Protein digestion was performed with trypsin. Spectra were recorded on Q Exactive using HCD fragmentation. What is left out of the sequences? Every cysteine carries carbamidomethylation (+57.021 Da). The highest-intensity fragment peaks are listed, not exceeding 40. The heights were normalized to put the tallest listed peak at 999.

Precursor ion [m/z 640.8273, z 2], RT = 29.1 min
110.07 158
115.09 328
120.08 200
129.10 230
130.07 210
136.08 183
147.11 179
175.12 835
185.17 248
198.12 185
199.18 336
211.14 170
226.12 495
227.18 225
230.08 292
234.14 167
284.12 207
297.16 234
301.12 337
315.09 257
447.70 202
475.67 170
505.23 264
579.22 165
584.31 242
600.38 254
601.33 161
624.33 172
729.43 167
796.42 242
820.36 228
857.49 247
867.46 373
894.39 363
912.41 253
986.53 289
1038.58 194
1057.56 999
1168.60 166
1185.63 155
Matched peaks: immonium H 110.07, y1 175.12, b3 230.08, b4 301.12, y7 796.42, y8 867.46
Proposed sequence: DGGAIAAVHAGWR, 0.90
PTMs: none
Calculated mass: 1279.6422 Da
Error: -1.7 ppm
Bond coverage: 5 of 12
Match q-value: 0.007
Observed mass: 1279.640 Da